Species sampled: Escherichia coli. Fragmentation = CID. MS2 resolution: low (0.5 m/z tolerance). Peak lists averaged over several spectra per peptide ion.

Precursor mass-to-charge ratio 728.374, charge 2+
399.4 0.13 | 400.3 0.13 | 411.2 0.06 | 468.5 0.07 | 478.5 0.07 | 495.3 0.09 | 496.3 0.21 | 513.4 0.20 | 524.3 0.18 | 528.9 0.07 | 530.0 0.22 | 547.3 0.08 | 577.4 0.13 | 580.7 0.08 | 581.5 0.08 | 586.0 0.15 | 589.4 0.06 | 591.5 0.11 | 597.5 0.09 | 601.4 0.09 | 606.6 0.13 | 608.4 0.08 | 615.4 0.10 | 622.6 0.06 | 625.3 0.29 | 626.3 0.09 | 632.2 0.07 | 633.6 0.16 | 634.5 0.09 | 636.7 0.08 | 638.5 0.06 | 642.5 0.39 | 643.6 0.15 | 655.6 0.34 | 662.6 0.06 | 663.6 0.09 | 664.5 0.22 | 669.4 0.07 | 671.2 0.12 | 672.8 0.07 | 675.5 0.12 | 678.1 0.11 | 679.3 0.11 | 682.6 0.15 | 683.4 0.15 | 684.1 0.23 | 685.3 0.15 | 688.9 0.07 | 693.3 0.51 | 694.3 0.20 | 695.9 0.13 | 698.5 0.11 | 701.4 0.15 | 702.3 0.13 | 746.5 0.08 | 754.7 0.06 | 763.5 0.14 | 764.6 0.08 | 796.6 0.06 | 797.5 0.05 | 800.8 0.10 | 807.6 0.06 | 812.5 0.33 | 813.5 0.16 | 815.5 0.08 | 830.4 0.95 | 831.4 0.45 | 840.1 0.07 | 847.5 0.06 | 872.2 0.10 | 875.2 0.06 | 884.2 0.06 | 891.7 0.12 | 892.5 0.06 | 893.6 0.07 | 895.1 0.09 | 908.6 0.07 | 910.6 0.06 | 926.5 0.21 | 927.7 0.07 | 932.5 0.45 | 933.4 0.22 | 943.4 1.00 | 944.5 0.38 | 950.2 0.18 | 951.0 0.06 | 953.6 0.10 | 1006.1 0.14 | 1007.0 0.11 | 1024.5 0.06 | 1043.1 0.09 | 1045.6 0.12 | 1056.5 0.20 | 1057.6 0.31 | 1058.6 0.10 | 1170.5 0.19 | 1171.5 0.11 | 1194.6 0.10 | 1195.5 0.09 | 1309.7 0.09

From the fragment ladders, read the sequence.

Precursor at m/z 728.374 and 2+, hence neutral mass 1454.733 Da.

y ladder as read from the C-terminus, with water plus a proton (19.018) as the base:
y(n) 693.3: +674.3 = unidentified residues
y(n) 830.4: +137.1 = H
y(n) 943.4: +113.0 = L/I
y(n) 1056.5: +113.1 = L/I
y(n) 1170.5: +114.0 = N
Subtracting the last y ion from MH+: 285.2 = maybe E + R, or V + W; order not shown

Starting from a proton (1.007), the b series reads from the N-terminus:
b(n) 513.4: +512.4 = unidentified residues
b(n) 763.5: +250.1 = maybe C + F, or C + M(+15.99), or H + L/I, or S + Y; order not shown
b(n) 926.5: +163.0 = Y
b(n) 1057.6: +131.1 = M
b(n) 1194.6: +137.0 = H
b(n) 1309.7: +115.1 = D
Spacing between the final b ion and MH+ minus water: 128.0 = K/Q

Together the steps give <285.2>NLLHYMHD(K/Q), with each open stretch written as its mass. L is written for L/I.

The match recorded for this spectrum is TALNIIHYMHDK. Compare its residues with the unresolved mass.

- TAL: calculated 285.169, observed 285.2
Its calculated mass is 1454.734 Da, and the precursor gives 1454.733.

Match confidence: 0.99
Peak assignments:
943.4,y7
830.4,y6
693.3,y5
831.4,y6 iso1
642.5,y10²⁺
944.5,y7 iso1
655.6,b11²⁺
1057.6,b9
496.3,b5-NH3
926.5,b8
694.3,y5 iso1
1056.5,y8
513.4,b5
1170.5,y9
586.0,y9²⁺
763.5,b7
1171.5,y9 iso1
1194.6,b10
1058.6,b9 iso1
1309.7,b11
495.3,b5-H2O
608.4,b6-H2O
764.6,b7 iso1
746.5,b7-NH3
528.9,y8²⁺
908.6,b8-H2O